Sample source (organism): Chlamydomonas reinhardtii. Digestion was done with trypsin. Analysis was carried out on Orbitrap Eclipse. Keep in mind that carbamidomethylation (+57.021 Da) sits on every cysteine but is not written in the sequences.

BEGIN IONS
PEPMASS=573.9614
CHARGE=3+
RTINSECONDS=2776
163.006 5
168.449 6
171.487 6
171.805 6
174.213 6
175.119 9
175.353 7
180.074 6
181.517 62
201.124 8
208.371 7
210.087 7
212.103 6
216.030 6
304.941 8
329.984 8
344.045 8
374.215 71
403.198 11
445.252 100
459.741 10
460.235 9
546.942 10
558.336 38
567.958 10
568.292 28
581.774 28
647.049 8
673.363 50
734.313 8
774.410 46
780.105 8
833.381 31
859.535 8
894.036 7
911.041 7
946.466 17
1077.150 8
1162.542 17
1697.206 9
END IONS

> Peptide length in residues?
A total of 17 residues.

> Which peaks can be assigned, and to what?
175.12 → y1 +R
374.22 → y4 +GAA
445.25 → y5 +A
558.34 → y6 +L
673.36 → y7 +D
774.41 → y8 +T
734.31 → b7
833.38 → b8 +V
946.47 → b9 +L
1162.54 → b11 +TD
581.77 → b11(2+)
212.10 → b3-H2O
567.96 → parent-H2O(3+)

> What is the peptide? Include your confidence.
GTANM[Oxidation]KDVLTDLAGAAR
Confidence in the match: 99%